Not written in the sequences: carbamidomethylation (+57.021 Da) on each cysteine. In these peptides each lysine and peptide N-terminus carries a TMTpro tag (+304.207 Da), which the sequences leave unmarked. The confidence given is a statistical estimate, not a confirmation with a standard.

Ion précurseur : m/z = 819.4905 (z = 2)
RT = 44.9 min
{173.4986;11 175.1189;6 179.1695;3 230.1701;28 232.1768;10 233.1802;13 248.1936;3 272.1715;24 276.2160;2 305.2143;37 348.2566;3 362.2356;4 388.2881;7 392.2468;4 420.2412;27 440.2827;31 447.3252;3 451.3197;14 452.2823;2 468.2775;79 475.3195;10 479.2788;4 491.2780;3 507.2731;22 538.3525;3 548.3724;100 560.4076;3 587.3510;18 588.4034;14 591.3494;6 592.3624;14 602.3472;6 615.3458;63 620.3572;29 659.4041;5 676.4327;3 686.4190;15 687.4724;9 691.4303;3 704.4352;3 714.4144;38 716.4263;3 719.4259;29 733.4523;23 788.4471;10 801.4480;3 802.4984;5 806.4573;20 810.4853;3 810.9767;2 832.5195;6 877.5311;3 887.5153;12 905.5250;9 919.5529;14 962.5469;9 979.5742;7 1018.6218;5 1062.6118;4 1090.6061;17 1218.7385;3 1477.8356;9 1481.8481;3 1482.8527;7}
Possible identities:
  DSIVSVGQPK [99%]
PTMs: only the fixed ones | Chemical formula: C60[13C]14H126N14[15N]4O22 | Calculated monoisotopic mass: 1636.9645 Da | Precursor error: +1.2 ppm | Neutral mass: 1636.966 Da | Order not shown by the fragments: none
What each peak is: 305.2143: whole tag | 392.2468: a1 | 420.2412: b1 | 451.3197: y1 | 479.2788: a2 | 507.2731: b2 | 548.3724: y2 | 592.3624: a3 | 602.3472: b3-18 | 620.3572: b3 | 659.4041: y3-17 | 676.4327: y3 | 691.4303: a4 | 716.4263: y4-17 | 719.4259: b4 | 733.4523: y4 | 788.4471: b5-18 | 806.4573: b5 | 810.4853: precursor-18(2+) | 810.9767: precursor-17(2+) | 832.5195: y5 | 877.5311: a6 | 887.5153: b6-18 | 905.5250: b6 | 919.5529: y6 | 962.5469: b7 | 1018.6218: y7 | 1062.6118: a8 | 1090.6061: b8 | 1218.7385: y9

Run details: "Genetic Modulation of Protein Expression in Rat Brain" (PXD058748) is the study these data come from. organism=Rattus norvegicus. Sample conditions: material: whole brain. Cleavage enzyme: trypsin. Fragmentation was carried out by HCD, with Orbitrap Fusion as the instrument.